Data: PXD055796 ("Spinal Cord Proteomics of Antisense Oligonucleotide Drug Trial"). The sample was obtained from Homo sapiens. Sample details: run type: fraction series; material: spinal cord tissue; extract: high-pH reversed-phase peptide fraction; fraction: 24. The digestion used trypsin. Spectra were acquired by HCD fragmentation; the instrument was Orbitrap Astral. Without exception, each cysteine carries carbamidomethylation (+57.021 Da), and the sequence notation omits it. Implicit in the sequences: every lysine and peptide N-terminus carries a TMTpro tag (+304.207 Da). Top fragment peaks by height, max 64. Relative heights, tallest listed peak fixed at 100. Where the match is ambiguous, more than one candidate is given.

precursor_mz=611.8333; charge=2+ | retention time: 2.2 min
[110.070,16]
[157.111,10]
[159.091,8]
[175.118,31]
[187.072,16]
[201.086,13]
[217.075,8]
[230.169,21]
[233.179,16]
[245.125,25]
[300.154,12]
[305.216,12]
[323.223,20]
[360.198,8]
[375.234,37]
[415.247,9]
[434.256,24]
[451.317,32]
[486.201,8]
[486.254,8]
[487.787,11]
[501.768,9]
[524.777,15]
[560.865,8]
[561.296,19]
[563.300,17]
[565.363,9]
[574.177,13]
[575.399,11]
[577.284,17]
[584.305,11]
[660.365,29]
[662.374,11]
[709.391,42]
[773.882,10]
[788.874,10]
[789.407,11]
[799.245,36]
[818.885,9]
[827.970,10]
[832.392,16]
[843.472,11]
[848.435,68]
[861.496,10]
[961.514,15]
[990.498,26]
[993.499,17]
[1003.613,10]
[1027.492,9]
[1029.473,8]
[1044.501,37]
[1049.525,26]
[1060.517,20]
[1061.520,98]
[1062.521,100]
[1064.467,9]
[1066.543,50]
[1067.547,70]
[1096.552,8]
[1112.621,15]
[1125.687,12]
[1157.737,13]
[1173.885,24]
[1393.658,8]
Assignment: EEVGELSR
Confidence: almost certain
Chemical formula: C45[13C]7H88N12[15N]2O19
Monoisotopic mass: 1221.6526 Da
Error: -0.4 ppm
Share of listed intensity explained: 22%
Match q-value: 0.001
Protein match: 2',3'-cyclic-nucleotide 3'-phosphodiesterase (CNP, P09543)
Precursor neutral mass: 1221.652 Da
Termini: one end was not made by the enzyme
Stretches of unproven order: G4-E5
Peak annotations:
[110.070,16] "none"
[157.111,10] "none"
[159.091,8] "none"
[175.118,31] "y1"
[187.072,16] "none"
[201.086,13] "none"
[217.075,8] "none"
[230.169,21] "none"
[233.179,16] "none"
[245.125,25] "y2-NH3"
[300.154,12] "GEL internal"
[305.216,12] "none"
[323.223,20] "none"
[360.198,8] "none"
[375.234,37] "y3"
[415.247,9] "none"
[434.256,24] "b1"
[451.317,32] "none"
[486.201,8] "none"
[486.254,8] "none"
[487.787,11] "none"
[501.768,9] "none"
[524.777,15] "none"
[560.865,8] "none"
[561.296,19] "y5"
[563.300,17] "b2"
[565.363,9] "none"
[574.177,13] "none"
[575.399,11] "none"
[577.284,17] "none"
[584.305,11] "none"
[660.365,29] "y6"
[662.374,11] "none"
[709.391,42] "none"
[773.882,10] "none"
[788.874,10] "none"
[789.407,11] "y7"
[799.245,36] "none"
[818.885,9] "none"
[827.970,10] "none"
[832.392,16] "none"
[843.472,11] "none"
[848.435,68] "b5"
[861.496,10] "none"
[961.514,15] "b6"
[990.498,26] "none"
[993.499,17] "none"
[1003.613,10] "none"
[1027.492,9] "none"
[1029.473,8] "none"
[1044.501,37] "none"
[1049.525,26] "none"
[1060.517,20] "none"
[1061.520,98] "none"
[1062.521,100] "none"
[1064.467,9] "none"
[1066.543,50] "none"
[1067.547,70] "none"
[1096.552,8] "none"
[1112.621,15] "none"
[1125.687,12] "none"
[1157.737,13] "none"
[1173.885,24] "none"
[1393.658,8] "none"